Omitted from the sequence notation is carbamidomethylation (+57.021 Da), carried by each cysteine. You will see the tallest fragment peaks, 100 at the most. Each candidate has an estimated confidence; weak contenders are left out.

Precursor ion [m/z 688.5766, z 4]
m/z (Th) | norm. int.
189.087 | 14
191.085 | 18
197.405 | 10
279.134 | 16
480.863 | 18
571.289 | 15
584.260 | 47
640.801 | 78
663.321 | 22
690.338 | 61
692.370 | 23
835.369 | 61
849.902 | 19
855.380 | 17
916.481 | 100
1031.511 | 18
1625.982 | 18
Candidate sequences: not identified

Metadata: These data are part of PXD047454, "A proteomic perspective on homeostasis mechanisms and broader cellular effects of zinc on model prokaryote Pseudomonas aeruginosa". Material from Pseudomonas aeruginosa PAO1 was analysed. The sample: material: cells; medium: M9 minimal medium; time: 16 h (mid-log phase). Digest: trypsin. Analysis was carried out on Q Exactive.